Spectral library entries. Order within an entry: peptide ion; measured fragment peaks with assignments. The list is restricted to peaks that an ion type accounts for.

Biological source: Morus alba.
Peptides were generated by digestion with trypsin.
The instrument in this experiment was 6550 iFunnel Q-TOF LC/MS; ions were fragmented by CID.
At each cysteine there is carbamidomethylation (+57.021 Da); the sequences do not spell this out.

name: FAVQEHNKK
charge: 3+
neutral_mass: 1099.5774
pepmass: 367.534
masses: [72.08,84.08,120.08,129.10,147.11,191.12,192.12,219.11,263.66,392.21,413.69,432.73,433.22,441.74,477.26,655.35,766.38]
heights: [3,4,100,12,5,27,4,23,4,4,3,4,5,49,71,11,4]
assignment: ["imm. V","imm. K-NH3","imm. F","y1-H2O","y1","a2","a2 13C","b2","y4++","y6++","b7++","y7-H2O++","y7-NH3++","y7++","y8++","y5","y6-NH3"]
Assignment confidence: firm, 99%

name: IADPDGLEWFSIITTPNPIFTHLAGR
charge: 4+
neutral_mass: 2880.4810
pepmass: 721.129
masses: [74.06,86.10,120.08,157.13,175.12,185.13,300.16,303.18,494.23,506.29,563.31,563.81,611.84,662.36,682.35,698.32,712.89,713.38,769.42,811.39,997.45,1011.56,1213.56,1231.55]
heights: [9,100,27,16,7,30,14,13,6,20,6,7,41,9,7,9,16,20,27,11,16,14,10,6]
assignment: ["imm. T","imm. L/I","imm. F","a2","y1","b2","b3","y3","b5-H2O","y9++","y10++","y10++ 13C","y11++","y12++","b7","int PDGLEW","y13++","y13++ 13C","y14++","b8","b9","y9","b11-H2O","b11"]
Assignment confidence: firm, 99%

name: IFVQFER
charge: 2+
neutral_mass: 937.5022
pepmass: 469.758
masses: [72.08,86.10,101.07,112.09,120.08,175.12,233.16,247.14,261.16,286.15,360.23,451.23,561.27,579.29,678.35,825.43]
heights: [6,100,5,5,17,11,76,8,50,4,7,21,3,23,62,12]
assignment: ["imm. V","imm. L/I","imm. Q","imm. R-NH3","imm. F","y1","a2","int FV","b2","y2-H2O","b3","y3","y4-H2O","y4","y5","y6"]
Assignment confidence: firm, 99%

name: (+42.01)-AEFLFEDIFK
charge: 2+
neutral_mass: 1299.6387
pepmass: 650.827
masses: [86.06,86.09,114.05,120.08,147.11,243.10,294.18,390.17,392.14,407.26,503.25,522.29,529.77,585.29,781.39,798.40,911.49]
heights: [6,40,36,61,19,74,21,100,16,9,16,25,9,8,7,76,42]
assignment: ["a1","imm. L/I","b1","imm. F","y1","b2","y2","b3","int FED","y3","b4","y4","y8++","y9-H2O++","y6-NH3","y6","y7"]
Assignment confidence: firm, 99%

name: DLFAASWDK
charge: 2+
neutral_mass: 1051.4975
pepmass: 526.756
masses: [86.10,120.08,147.11,201.12,229.12,262.14,376.19,412.70,447.22,448.21,517.74,535.24,606.29,677.33,824.39]
heights: [29,58,13,100,55,6,9,23,12,8,7,13,26,24,60]
assignment: ["imm. L/I","imm. F","y1","a2","b2","y2","b3","y7++","b4","y3","parent-H2O++","y4","y5","y6","y7"]
Assignment confidence: firm, 99%